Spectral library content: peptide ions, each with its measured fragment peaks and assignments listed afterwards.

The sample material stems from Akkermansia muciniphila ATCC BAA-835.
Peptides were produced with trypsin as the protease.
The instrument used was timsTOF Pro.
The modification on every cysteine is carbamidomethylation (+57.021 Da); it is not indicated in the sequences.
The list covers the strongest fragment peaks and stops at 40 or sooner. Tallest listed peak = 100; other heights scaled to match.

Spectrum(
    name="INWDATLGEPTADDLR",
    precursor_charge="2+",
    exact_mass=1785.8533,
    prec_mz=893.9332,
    ions=[(288.207, 3), (414.213, 4, "b3"), (416.155, 2, "int NWD"), (487.191, 7, "int NWDA"), (512.212, 3, "b4-NH3"), (518.253, 6, "y4"), (529.239, 11, "b4"), (570.229, 3), (572.280, 4, "a5"), (583.249, 3, "b5-NH3"), (589.295, 3, "y5"), (600.276, 13, "b5"), (666.284, 5), (673.326, 3, "a6"), (683.308, 22, "b6-H2O"), (690.338, 3, "y6"), (701.320, 15, "b6"), (787.391, 57, "y7"), (796.395, 16, "b7-H2O"), (798.386, 3), (814.406, 18, "b7"), (836.386, 4), (853.410, 3, "b8-H2O"), (871.427, 7, "b8"), (875.913, 3), (887.384, 3), (898.430, 2, "y8-H2O"), (916.434, 12, "y8"), (973.456, 41, "y9"), (982.453, 7, "b9-H2O"), (1000.469, 12, "b9"), (1086.540, 12, "y10"), (1187.591, 10, "y11"), (1258.625, 3, "y12"), (1541.714, 3, "y14-H2O"), (1559.729, 23, "y14"), (1673.774, 5, "y15"), (1768.840, 20), (1786.802, 3), (1786.857, 100, "parent")]
)
Confidence in the match: 0.99

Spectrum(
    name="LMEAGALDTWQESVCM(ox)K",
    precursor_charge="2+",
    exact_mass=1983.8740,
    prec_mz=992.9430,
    ions=[(234.098, 2), (243.140, 2), (341.182, 3), (342.182, 3), (374.178, 6, "b3"), (428.215, 2), (438.179, 2), (443.234, 2), (454.172, 2, "y3"), (518.218, 2), (553.243, 11, "y4"), (555.311, 2), (573.265, 9, "b6"), (575.265, 2), (589.262, 3), (626.291, 3), (640.278, 3, "y5"), (641.280, 4), (661.337, 2), (672.375, 2), (686.350, 8, "b7"), (702.344, 9), (753.326, 3), (801.378, 6, "b8"), (806.354, 5, "y14²⁺"), (817.365, 2), (881.355, 2), (883.391, 2), (884.420, 2, "b9-H2O"), (897.373, 6, "y7"), (902.408, 4, "b9"), (936.397, 2, "y16²⁺"), (983.926, 2, "parent-H2O²⁺"), (995.519, 3), (1672.761, 12), (1740.752, 4, "y15"), (1920.883, 7), (1968.868, 2), (1982.964, 14), (1984.879, 100, "parent")]
)
Confidence in the match: 0.99

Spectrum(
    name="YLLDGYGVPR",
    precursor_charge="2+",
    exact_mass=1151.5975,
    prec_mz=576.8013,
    ions=[(229.118, 3, "int LD"), (249.159, 21, "a2"), (263.086, 3), (270.148, 3), (277.154, 11, "b2"), (280.114, 32), (286.179, 3), (302.129, 3), (308.090, 3), (308.106, 21), (328.229, 4), (333.175, 3), (336.115, 4, "int DGY"), (384.231, 2), (390.237, 5, "b3"), (393.191, 4), (403.182, 6), (421.188, 17), (428.262, 23, "y4"), (496.318, 3), (505.268, 4, "b4"), (519.272, 17), (568.294, 7, "parent-NH3²⁺"), (591.322, 8, "y5"), (620.320, 37), (629.342, 5), (648.345, 49, "y6"), (715.402, 5), (733.406, 59), (740.372, 2), (746.355, 2), (763.370, 100, "y7"), (764.349, 4), (846.477, 16), (846.488, 34), (859.432, 3, "y8-NH3"), (876.453, 87, "y8"), (989.534, 8, "y9"), (993.566, 3), (1152.586, 23)]
)
Confidence in the match: 0.90